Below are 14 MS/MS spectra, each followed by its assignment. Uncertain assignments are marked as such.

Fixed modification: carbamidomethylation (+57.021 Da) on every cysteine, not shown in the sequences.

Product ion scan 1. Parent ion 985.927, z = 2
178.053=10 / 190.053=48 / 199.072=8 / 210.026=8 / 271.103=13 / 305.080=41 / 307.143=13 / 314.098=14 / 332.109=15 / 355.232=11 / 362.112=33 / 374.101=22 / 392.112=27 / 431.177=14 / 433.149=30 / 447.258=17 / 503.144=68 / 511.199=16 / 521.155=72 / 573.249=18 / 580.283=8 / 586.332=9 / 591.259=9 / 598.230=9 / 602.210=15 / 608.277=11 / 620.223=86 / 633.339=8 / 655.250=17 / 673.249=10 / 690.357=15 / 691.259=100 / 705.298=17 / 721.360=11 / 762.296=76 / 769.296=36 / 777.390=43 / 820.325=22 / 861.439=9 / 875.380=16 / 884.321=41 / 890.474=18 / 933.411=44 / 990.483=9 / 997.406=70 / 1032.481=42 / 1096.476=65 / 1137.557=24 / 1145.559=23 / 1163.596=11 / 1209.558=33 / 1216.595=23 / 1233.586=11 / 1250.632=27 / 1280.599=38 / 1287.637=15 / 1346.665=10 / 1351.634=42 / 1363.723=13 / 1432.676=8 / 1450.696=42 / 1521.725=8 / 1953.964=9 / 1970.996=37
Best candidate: (ac)-M(ox)DSEVAALVIDNGSGM(ox)CK (0.99)
Cleavages seen: 15 of 17
Labelled peaks: 190.05 b1, 305.08 b2, 307.14 y2, 314.10 int. DSE-H2O, 332.11 int. DSE, 355.23 int. VAAL, 374.10 b3-H2O, 392.11 b3, 431.18 int. DSEV, 503.14 b4-H2O, 511.20 y4, 521.16 b4, 598.23 y5, 602.21 b5-H2O, 620.22 b5, 655.25 y6, 673.25 b6-H2O, 691.26 b6, 705.30 y7-CH4SO, 762.30 b7, 769.30 y7, 820.33 y8-CH4SO, 875.38 b8, 884.32 y8, 933.41 y9-CH4SO, 997.41 y9, 1032.48 y10-CH4SO, 1096.48 y10, 1145.56 y11-CH4SO, 1209.56 y11, 1216.60 y12-CH4SO, 1280.60 y12, 1287.64 y13-CH4SO, 1351.63 y13, 1450.70 y14

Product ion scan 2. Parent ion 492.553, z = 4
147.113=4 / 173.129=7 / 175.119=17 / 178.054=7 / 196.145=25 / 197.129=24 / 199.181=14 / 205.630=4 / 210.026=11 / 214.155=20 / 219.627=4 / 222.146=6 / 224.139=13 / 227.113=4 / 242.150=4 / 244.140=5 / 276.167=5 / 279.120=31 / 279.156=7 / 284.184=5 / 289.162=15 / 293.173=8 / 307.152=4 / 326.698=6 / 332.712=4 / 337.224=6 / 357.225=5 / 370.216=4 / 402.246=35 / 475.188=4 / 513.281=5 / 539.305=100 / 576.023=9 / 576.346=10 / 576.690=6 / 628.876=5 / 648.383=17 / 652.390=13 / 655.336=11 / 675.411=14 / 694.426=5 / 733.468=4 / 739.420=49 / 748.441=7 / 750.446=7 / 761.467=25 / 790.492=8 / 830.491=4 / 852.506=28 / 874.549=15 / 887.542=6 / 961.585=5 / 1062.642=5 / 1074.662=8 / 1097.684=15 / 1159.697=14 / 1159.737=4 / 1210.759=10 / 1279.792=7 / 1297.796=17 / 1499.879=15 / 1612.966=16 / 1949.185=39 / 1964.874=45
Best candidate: QILISRPPPLLSIHINR (0.99)
Cleavages seen: 13 of 16
Labelled peaks: 175.12 y1, 214.16 a2, 224.14 b2-H2O, 242.15 b2, 244.14 int. SR, 289.16 y2, 326.70 y5^2, 337.22 b3-H2O, 357.23 int. ISR, 370.22 y6^2, 402.25 y3, 539.31 y4, 576.02 y15^3, 628.88 y11^2, 652.39 y5, 694.43 b6-NH3, 739.42 y6, 750.45 y13^2, 790.49 b7-H2O, 852.51 y7, 887.54 b8-H2O, 1062.64 y9, 1097.68 b10-H2O, 1159.70 y10, 1210.76 b11-H2O, 1297.80 b12-H2O, 1499.88 y13, 1612.97 y14

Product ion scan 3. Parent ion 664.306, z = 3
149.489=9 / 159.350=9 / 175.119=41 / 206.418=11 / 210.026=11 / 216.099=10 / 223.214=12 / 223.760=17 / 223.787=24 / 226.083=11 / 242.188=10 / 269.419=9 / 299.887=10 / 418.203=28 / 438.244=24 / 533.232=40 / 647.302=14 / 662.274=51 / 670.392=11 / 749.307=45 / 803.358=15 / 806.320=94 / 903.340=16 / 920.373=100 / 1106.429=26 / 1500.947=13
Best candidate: LKTAQQSQGENGSEDNER (0.99)
Cleavages seen: 10 of 17
Labelled peaks: 175.12 y1, 216.10 int. QS, 242.19 b2, 418.20 y3, 533.23 y4, 662.27 y5, 670.39 b6, 749.31 y6, 806.32 y7, 903.34 y8-NH3, 920.37 y8, 1106.43 y10

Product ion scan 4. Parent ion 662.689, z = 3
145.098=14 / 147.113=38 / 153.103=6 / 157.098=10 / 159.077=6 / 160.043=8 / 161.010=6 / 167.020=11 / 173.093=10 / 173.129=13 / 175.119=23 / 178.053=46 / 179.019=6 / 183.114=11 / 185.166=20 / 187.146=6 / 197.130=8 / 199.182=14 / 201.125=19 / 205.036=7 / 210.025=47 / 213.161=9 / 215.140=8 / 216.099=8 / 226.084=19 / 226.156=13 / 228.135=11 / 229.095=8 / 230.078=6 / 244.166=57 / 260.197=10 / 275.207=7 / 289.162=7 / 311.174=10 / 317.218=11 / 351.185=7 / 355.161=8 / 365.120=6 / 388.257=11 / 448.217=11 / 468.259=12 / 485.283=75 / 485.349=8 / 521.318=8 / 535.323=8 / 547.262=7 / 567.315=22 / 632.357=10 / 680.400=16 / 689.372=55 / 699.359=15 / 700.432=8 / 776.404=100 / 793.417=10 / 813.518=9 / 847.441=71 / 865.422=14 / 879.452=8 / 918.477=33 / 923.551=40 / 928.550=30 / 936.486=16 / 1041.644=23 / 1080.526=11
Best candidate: ATNNNDTTILDLNTPLKK (0.90)
Cleavages seen: 9 of 17
Labelled peaks: 145.10 a2, 147.11 y1, 173.09 b2, 275.21 y2, 485.35 y4, 521.32 y9^2, 567.32 y15^3, 700.43 y6, 813.52 y7, 928.55 y8, 1041.64 y9

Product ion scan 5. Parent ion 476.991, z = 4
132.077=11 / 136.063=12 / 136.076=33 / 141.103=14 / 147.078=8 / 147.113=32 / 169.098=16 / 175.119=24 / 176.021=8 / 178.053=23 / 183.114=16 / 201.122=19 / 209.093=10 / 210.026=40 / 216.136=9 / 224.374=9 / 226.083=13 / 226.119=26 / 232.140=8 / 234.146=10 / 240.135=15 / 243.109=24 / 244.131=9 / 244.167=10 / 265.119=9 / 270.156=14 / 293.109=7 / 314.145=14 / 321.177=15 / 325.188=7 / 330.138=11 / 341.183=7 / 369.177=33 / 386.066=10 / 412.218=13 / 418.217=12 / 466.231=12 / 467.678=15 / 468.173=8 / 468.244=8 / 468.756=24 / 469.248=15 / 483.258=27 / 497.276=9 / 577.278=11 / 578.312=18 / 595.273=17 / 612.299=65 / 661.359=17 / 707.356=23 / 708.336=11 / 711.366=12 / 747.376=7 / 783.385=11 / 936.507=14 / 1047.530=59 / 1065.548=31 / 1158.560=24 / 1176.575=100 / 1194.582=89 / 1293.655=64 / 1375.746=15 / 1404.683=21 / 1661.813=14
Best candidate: DKPAAEVEETKEKESSK (0.99)
Cleavages seen: 13 of 16
Labelled peaks: 141.10 int. PA-CO, 147.11 y1, 169.10 int. PA, 216.14 a2, 226.12 b2-H2O, 234.15 y2, 240.14 int. PAA, 244.13 b2, 321.18 y3, 341.18 b3, 369.18 int. PAAE, 412.22 b4, 466.23 b5-NH3, 468.24 int. PAAEV, 468.76 y8^2, 483.26 b5, 578.31 y5, 595.27 b6-NH3, 612.30 b6, 707.36 y6, 711.37 b7, 747.38 y13^2, 936.51 y8, 1047.53 y9-H2O, 1065.55 y9, 1176.58 y10-H2O, 1194.58 y10, 1293.66 y11, 1404.68 y12-H2O, 1661.81 y15

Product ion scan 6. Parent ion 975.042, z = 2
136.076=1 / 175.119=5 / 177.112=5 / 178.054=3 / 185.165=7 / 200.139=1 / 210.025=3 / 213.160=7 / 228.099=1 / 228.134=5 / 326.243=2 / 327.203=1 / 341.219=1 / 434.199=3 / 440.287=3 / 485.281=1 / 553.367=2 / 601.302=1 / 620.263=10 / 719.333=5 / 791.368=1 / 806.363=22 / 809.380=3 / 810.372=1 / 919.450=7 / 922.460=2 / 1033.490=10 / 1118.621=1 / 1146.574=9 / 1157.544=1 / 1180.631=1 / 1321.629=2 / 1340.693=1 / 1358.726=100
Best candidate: QPGM(ox)PGASPVPLPLRLFR (0.55)
Labelled peaks: 175.12 y1, 1340.69 b14-H2O, 1358.73 b14

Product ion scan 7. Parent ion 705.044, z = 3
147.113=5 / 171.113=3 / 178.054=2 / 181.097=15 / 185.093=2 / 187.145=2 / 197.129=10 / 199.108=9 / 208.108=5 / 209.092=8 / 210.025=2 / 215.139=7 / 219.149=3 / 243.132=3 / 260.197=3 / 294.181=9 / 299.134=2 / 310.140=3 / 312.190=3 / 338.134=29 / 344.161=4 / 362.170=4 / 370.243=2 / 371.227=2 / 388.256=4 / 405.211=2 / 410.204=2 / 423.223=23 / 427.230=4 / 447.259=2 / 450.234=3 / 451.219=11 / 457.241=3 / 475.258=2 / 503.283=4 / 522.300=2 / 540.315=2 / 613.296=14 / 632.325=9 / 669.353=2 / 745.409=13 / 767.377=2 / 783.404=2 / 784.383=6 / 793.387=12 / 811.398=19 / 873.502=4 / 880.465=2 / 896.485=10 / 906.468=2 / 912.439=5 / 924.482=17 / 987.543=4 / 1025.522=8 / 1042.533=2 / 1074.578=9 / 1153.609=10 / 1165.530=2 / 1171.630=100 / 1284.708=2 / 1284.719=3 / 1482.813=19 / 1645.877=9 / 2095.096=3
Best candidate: QPEIYPTIPSNKIEDQLK (0.99)
Cleavages seen: 13 of 17
Labelled peaks: 147.11 y1, 171.11 int. PT-CO, 181.10 int. PT-H2O, 185.09 int. PS, 187.15 int. TI-CO, 197.13 int. TI-H2O, 199.11 int. PT, 208.11 b2-H2O, 209.09 b2-NH3, 215.14 int. TI, 243.13 int. EI, 260.20 y2, 294.18 int. PTI-H2O, 299.13 int. PSN, 312.19 int. PTI, 338.13 b3-NH3, 344.16 int. YPT-H2O, 362.17 int. YPT, 370.24 y3-H2O, 371.23 y3-NH3, 388.26 y3, 427.23 int. PSNK, 450.23 b4-H2O, 451.22 b4-NH3, 475.26 int. IYPT, 503.28 y4, 540.32 int. PSNKI, 613.30 b5-H2O, 632.33 y5, 669.35 int. PSNKIE, 745.41 y6, 811.40 b7-H2O, 873.50 y7, 924.48 b8-H2O, 987.54 y8, 1074.58 y9, 1171.63 y10, 1284.72 y11, 1482.81 y13, 1645.88 y14

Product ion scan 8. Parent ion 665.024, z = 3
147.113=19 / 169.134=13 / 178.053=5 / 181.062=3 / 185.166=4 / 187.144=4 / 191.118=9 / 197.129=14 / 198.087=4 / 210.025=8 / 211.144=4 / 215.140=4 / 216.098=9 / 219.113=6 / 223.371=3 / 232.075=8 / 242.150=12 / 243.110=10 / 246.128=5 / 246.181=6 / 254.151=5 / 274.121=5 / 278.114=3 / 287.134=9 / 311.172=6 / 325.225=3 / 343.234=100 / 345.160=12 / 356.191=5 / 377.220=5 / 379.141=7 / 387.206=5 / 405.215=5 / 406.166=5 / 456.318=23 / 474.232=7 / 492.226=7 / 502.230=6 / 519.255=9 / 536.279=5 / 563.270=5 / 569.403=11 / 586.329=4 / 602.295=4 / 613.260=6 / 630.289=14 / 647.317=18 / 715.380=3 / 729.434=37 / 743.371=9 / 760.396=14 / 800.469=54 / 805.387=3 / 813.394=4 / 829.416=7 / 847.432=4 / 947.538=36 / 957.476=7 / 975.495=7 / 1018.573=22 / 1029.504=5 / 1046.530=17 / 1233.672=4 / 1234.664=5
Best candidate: AGLYNQISQAFACLLPVK (0.99)
Cleavages seen: 15 of 17
Labelled peaks: 147.11 y1, 169.13 int. PV-CO, 191.12 int. AF-CO, 197.13 int. PV, 198.09 int. SQ-H2O, 211.14 int. LP, 216.10 int. SQ, 219.11 int. AF, 232.08 int. AC, 242.15 b3, 243.11 int. NQ, 246.13 int. CL-CO, 246.18 y2, 274.12 int. CL, 278.11 int. YN, 287.13 int. SQA, 325.23 y3-H2O, 343.23 y3, 345.16 int. ACL, 356.19 int. NQI, 377.22 a4, 379.14 int. FAC, 387.21 b4-H2O, 405.22 b4, 456.32 y4, 492.23 int. FACL, 502.23 b5-NH3, 519.26 b5, 569.40 y5, 630.29 b6-NH3, 647.32 b6, 729.43 y6, 743.37 b7-NH3, 760.40 b7, 800.47 y7, 829.42 b8-H2O, 847.43 b8, 947.54 y8, 957.48 b9-H2O, 975.50 b9, 1018.57 y9, 1029.50 b10-NH3, 1046.53 b10, 1233.67 y11

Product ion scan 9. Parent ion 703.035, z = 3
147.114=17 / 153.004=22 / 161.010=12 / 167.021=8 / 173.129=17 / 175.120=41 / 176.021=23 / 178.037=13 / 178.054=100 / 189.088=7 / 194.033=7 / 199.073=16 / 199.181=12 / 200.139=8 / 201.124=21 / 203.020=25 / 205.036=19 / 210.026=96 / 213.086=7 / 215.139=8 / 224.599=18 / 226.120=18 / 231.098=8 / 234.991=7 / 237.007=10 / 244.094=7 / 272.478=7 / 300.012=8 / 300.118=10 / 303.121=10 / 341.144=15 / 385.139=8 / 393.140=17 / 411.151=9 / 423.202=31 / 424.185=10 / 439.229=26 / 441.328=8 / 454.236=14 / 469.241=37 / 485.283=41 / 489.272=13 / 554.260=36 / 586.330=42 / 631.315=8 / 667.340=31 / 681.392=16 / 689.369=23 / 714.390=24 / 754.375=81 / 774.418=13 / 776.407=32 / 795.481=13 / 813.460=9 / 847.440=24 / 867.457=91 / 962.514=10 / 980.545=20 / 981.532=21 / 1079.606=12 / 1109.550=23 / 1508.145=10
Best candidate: ESTELPQDKVILSIDTYR (0.99)
Cleavages seen: 9 of 17
Labelled peaks: 175.12 y1, 189.09 a2, 199.07 b2-H2O, 300.12 b3-H2O, 341.14 int. PQD, 439.23 y3, 469.24 int. PQDK, 554.26 y4, 667.34 y5, 681.39 int. PQDKVI, 754.38 y6, 774.42 y13^2, 867.46 y7, 962.51 y8-H2O, 980.55 y8, 1079.61 y9, 1109.55 b10-H2O

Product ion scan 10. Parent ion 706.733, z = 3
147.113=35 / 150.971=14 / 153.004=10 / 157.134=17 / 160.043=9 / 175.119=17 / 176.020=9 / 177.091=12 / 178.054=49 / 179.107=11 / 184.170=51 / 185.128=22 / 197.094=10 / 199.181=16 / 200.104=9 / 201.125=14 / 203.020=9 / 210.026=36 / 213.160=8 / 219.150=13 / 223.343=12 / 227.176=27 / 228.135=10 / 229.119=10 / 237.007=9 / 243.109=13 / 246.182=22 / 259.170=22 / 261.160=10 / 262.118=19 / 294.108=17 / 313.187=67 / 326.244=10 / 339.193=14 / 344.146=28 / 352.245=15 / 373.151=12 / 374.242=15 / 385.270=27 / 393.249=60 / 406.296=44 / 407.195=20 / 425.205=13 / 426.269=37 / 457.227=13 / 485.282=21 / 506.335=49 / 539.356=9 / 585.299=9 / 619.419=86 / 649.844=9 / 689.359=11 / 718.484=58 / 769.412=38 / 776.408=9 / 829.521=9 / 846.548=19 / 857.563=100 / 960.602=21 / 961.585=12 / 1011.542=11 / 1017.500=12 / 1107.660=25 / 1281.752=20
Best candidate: LAQLLDDLEFNQVIIFVK (0.99)
Cleavages seen: 14 of 17
Labelled peaks: 147.11 y1, 157.13 a2, 185.13 b2, 199.18 int. LL-CO, 200.10 int. AQ, 201.13 int. LD-CO, 213.16 int. VI, 227.18 int. LL, 228.14 int. QV, 229.12 int. LD, 243.11 int. NQ, 246.18 y2, 261.16 int. IF, 262.12 int. FN, 313.19 b3, 326.24 int. VII, 344.15 int. LDD, 374.24 int. IIF, 393.25 y3, 426.27 b4, 457.23 int. LLDD, 506.34 y4, 539.36 b5, 619.42 y5, 718.48 y6, 769.41 b7, 829.52 y7-NH3, 846.55 y7, 960.60 y8, 1011.54 b9, 1107.66 y9

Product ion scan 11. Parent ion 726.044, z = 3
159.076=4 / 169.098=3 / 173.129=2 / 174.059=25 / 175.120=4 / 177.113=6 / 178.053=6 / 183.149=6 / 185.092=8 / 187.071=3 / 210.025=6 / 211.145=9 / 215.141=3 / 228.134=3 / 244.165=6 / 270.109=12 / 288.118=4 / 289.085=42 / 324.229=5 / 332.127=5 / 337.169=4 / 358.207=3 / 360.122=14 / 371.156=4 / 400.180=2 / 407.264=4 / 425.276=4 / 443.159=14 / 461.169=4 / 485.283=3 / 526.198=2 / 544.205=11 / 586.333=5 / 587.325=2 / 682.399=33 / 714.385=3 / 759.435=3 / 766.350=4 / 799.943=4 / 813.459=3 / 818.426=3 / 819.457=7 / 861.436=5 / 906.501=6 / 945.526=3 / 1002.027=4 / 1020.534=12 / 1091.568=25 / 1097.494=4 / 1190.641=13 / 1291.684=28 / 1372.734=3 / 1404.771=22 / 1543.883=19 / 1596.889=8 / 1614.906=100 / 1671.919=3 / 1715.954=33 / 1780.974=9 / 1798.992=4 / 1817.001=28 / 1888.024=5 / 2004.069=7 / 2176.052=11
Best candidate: (ac)-MDATTPLLTVANSHPARNPK (0.99)
Cleavages seen: 15 of 19
Labelled peaks: 159.08 int. DA-CO, 169.10 int. PA, 174.06 b1, 183.15 int. PL-CO, 187.07 int. DA, 211.15 int. PL, 215.14 int. LT, 244.17 y2, 270.11 int. DAT-H2O, 288.12 int. DAT, 289.09 b2, 324.23 int. PLL, 332.13 a3, 358.21 y3, 360.12 b3, 425.28 int. TPLL, 443.16 b4-H2O, 461.17 b4, 544.21 b5-H2O, 682.40 y6, 759.44 y14^2, 819.46 y7, 1002.03 y19^2, 1020.53 y9, 1091.57 y10, 1190.64 y11, 1291.68 y12, 1404.77 y13, 1596.89 y15-H2O, 1614.91 y15, 1715.95 y16, 1798.99 y17-H2O, 1817.00 y17, 1888.02 y18

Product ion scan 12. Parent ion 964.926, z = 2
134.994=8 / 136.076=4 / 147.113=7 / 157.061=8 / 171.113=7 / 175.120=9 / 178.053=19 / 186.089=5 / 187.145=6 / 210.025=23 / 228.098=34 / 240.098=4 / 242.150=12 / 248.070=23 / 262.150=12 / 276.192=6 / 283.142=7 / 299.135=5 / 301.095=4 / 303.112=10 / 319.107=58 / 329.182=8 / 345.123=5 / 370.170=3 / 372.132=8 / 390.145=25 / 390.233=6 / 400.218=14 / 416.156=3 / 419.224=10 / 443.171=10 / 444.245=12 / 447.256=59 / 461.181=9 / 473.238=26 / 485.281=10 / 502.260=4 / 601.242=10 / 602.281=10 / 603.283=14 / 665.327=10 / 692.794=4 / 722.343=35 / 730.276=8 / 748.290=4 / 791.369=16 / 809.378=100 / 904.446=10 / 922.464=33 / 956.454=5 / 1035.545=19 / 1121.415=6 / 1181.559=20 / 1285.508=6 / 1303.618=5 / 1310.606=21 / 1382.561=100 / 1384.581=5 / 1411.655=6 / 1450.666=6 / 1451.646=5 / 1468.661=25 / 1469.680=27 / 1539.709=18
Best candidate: TINAFPPGACSEYSGDSR (0.90)
Cleavages seen: 6 of 17
Labelled peaks: 136.08 imm Y, 175.12 y1, 187.15 a2, 262.15 y2, 329.18 b3, 400.22 b4, 1285.51 y12, 1382.56 y13

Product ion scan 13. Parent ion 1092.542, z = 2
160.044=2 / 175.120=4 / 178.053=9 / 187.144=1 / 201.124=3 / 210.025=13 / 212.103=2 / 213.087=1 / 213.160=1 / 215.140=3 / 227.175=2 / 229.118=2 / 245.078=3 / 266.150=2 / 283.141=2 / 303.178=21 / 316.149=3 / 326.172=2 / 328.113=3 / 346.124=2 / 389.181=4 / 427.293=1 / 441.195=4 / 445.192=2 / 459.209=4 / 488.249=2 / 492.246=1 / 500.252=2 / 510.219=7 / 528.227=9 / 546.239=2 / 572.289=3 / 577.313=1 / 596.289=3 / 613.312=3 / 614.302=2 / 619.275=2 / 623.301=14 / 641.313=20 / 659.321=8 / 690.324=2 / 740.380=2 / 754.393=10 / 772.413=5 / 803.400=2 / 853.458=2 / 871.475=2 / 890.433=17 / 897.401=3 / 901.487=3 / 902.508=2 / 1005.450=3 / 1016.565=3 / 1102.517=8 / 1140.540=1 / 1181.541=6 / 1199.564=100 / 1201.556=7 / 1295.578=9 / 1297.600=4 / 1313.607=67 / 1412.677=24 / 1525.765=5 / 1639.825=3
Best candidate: SLDETLLVNPPDSLASNDQR (0.99)
Cleavages seen: 16 of 19
Labelled peaks: 175.12 y1, 187.14 int. TL-CO, 201.12 b2, 212.10 int. NP, 213.09 int. PD, 213.16 int. LV, 215.14 int. TL, 227.18 int. LL, 229.12 int. LD, 245.08 int. DE, 303.18 y2, 316.15 b3, 328.11 int. DET-H2O, 346.12 int. DET, 427.29 int. TLLV, 445.19 b4, 459.21 int. LDET, 528.23 b5-H2O, 546.24 b5, 619.28 y5, 641.31 b6-H2O, 659.32 b6, 690.32 y6, 754.39 b7-H2O, 772.41 b7, 803.40 y7, 853.46 b8-H2O, 871.48 b8, 890.43 y8, 1005.45 y9, 1102.52 y10, 1181.54 y11-H2O, 1199.56 y11, 1313.61 y12, 1412.68 y13, 1525.77 y14

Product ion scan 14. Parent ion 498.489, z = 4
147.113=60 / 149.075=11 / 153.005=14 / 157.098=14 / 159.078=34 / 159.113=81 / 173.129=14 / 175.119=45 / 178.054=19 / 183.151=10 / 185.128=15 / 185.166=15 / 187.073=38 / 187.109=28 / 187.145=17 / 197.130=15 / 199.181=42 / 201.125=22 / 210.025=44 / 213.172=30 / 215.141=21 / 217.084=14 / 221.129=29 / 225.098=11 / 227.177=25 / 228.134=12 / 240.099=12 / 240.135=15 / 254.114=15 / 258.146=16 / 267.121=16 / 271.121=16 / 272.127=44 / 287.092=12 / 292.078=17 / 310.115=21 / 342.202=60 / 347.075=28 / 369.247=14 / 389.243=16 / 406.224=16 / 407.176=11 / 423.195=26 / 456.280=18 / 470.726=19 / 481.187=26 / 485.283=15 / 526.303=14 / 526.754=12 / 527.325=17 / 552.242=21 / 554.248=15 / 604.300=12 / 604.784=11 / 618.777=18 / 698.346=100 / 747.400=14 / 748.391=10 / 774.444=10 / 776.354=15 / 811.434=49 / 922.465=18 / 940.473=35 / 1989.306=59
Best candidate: MCKPGTTFQELGDHIEK (0.99)
Cleavages seen: 8 of 16
Labelled peaks: 147.11 y1, 258.15 y2-H2O, 292.08 b2, 310.12 int. GDH, 389.24 y3, 406.22 y7^2, 526.30 y4, 698.35 y6, 776.35 b7, 811.43 y7, 922.47 y8-H2O, 940.47 y8

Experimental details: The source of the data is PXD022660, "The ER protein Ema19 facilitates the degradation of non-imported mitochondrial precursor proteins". Species listed for the study: Chlamydomonas reinhardtii and Saccharomyces cerevisiae. Digestion was done with trypsin. Recorded on Q Exactive HF. Processing: isotope clusters collapsed and converted to charge 1; other peaks left as measured.